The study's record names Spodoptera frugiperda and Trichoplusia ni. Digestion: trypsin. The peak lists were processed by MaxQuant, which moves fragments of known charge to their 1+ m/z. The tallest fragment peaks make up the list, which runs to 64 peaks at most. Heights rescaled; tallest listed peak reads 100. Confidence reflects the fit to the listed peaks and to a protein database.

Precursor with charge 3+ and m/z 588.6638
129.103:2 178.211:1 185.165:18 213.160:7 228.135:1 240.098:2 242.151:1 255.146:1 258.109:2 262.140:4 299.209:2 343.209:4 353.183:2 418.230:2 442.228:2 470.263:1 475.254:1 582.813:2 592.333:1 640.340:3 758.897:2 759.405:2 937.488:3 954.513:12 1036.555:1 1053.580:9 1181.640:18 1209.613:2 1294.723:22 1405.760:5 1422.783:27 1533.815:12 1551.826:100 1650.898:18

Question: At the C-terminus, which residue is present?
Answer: It is arginine (R).

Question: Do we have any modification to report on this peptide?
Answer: No modifications to list.

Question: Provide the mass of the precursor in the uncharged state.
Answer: Result 1762.970 Da; calc: (m/z − 1.00728) × 3.

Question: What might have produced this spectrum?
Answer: LVEQLQVGTRPAEAPR
Assignment confidence: 0.99

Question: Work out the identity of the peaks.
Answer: 343.209 [y3] | 640.340 [y6] | 954.513 [y9] | 1053.580 [y10] | 1181.640 [y11] | 1294.723 [y12] | 1422.783 [y13] | 1551.826 [y14] | 1650.898 [y15] | 213.160 [b2] | 470.263 [b4] | 255.146 [y2-NH3] | 937.488 [y9-NH3] | 1036.555 [y10-NH3] | 582.813 [y11-NH3^2] | 1405.760 [y13-NH3] | 1533.815 [y14-H2O] | 185.165 [a2] | 228.135 [int QV] | 240.098 [int EQ-H2O] | 242.151 [int QL] | 258.109 [int EQ]

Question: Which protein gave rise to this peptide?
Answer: Uncharacterized protein LOC113492950 isoform X1 (LOC113492950, A0A7E5VDW8, Trichoplusia ni), residues 281 to 296.

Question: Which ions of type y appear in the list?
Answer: y3, y6, y9, y10, y11, y12, y13, y14 and y15.

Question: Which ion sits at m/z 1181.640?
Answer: m/z 1181.640 is y11: the last 11 residues (QVGTRPAEAPR), charge 1+.